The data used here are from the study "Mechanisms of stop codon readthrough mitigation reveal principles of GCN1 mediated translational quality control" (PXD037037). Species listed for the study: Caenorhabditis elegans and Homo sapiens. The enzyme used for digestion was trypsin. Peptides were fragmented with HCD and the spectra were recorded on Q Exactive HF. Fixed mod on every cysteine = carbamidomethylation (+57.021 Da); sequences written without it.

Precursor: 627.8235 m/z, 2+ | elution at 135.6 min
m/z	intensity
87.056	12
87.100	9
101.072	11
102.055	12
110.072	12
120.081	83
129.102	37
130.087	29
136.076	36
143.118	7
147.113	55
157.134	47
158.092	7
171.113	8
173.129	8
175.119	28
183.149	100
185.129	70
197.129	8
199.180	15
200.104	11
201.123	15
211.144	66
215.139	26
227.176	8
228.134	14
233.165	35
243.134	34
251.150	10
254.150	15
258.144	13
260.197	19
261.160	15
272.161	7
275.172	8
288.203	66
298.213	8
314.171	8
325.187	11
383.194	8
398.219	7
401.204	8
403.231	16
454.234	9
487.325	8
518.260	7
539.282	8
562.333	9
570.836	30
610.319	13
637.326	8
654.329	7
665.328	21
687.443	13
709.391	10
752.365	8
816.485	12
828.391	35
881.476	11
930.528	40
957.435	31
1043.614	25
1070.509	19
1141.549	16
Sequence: IALEYFDDLR
Conf.: 99%
Not ruled out: none found
Elemental formula: C58H87N13O18
Calculated monoisotopic mass: 1253.6292 Da
Mass error: +2.6 ppm
Matched intensity: 37%
Bonds covered: 9 of 9
Observed mass: 1253.632 Da
Peak assignments:
175.119 y1
288.203 y2
403.231 y3
518.260 y4
665.328 y5
828.391 y6
957.435 y7
1070.509 y8
1141.549 y9
185.129 b2
298.213 b3
158.092 y1-NH3
157.134 a2
314.171 int ALE
102.055 immonium E
120.081 immonium F
136.076 immonium Y
Likely interfering peptide: LPLNESLNLLK/2 at m/z 627.38, with y1 147.113, b2 211.144, y2 260.197, y4 487.325, y6 687.443, y7 816.485, b8 881.476, y8 930.528, y9 1043.614